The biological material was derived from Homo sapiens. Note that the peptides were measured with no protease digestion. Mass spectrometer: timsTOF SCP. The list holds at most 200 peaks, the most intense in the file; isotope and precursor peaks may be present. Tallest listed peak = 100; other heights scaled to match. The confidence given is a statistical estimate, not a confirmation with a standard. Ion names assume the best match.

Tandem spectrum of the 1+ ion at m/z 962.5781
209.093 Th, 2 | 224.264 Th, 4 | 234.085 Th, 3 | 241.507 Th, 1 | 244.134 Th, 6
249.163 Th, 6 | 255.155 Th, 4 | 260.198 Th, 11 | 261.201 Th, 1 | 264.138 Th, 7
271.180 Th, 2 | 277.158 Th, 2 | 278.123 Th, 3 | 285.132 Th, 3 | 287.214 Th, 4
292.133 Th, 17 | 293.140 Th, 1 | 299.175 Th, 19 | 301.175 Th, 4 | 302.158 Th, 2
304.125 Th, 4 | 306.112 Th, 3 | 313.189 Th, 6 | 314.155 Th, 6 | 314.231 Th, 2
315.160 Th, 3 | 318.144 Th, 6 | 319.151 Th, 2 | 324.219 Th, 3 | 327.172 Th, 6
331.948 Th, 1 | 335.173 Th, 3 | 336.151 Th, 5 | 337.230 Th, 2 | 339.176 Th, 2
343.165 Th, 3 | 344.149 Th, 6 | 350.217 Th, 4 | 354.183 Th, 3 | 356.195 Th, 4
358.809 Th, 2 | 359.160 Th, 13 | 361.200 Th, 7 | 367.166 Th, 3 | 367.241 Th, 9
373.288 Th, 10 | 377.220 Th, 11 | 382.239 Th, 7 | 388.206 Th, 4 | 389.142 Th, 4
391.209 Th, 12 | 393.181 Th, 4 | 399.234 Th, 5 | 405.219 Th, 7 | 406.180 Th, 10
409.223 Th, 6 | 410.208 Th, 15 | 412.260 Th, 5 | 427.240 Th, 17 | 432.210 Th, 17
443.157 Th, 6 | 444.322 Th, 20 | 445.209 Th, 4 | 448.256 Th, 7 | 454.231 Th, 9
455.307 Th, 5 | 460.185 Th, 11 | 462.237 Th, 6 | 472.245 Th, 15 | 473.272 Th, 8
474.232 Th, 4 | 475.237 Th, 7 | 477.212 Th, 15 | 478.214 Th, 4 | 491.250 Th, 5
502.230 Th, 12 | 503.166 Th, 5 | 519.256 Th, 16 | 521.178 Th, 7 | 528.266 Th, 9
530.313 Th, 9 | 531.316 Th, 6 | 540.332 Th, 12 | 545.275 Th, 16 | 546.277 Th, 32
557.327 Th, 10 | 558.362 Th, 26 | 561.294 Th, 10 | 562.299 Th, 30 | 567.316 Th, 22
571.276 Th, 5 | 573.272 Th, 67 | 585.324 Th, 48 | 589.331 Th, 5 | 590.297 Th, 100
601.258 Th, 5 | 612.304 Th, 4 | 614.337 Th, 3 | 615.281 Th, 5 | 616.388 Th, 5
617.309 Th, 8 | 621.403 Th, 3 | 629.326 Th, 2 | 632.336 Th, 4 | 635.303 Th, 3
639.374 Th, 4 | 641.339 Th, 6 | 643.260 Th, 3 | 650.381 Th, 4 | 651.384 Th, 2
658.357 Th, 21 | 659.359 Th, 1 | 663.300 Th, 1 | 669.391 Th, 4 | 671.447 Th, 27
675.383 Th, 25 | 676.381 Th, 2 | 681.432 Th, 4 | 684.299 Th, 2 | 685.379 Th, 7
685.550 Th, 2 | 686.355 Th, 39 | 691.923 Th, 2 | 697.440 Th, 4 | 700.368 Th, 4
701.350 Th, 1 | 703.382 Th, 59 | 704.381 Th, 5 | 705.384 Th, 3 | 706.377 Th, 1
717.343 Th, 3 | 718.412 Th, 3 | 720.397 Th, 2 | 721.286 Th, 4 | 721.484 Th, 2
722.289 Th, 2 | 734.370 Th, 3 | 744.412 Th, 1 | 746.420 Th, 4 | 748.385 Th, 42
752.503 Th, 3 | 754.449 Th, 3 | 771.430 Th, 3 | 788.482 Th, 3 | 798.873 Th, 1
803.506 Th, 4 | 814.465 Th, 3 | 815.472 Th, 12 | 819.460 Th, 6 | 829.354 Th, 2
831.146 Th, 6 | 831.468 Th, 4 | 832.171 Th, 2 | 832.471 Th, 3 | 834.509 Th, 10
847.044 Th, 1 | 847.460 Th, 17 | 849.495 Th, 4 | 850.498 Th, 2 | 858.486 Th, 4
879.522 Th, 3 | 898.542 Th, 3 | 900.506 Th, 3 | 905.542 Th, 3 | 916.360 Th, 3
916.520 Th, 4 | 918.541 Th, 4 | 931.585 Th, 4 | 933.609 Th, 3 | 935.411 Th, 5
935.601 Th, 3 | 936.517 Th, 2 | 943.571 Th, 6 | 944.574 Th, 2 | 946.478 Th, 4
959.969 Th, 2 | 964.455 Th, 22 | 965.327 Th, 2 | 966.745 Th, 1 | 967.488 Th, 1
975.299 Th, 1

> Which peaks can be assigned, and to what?
260.198: y2; 373.288: y3; 444.322: y4; 558.362: y5; 671.447: y6; 834.509: y7; 905.542: y8; 292.133: b3; 405.219: b4; 519.256: b5; 590.297: b6; 703.382: b7; 831.468: b8; 502.230: b5-NH3; 573.272: b6-NH3; 685.379: b7-H2O; 686.355: b7-NH3; 814.465: b8-NH3; 264.138: a3; 377.220: a4; 562.299: a6; 675.383: a7; 299.175: internal LNA; 412.260: internal LNAL; 462.237: internal AYLN; 261.201: y2 iso1; 293.140: b3 iso1; 676.381: a7 iso1; 704.381: b7 iso1; 705.384: b7 iso2; 706.377: b7 iso3; 832.471: b8 iso1

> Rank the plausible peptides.
1. GAYLNALKI (almost certain)

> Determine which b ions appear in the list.
b3, b4, b5, b6, b7 and b8.

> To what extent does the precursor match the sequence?
Theoretical m/z 962.5669; mass error +11.6 ppm.

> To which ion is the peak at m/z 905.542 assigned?
mz=905.542; ion=y8; description=the last 8 residues (AYLNALKI), charge 1+

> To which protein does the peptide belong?
Ubiquitin carboxyl-terminal hydrolase 9X (USP9X, Q93008), residues 1146 to 1154; the same sequence is also encoded elsewhere (other genes: 1).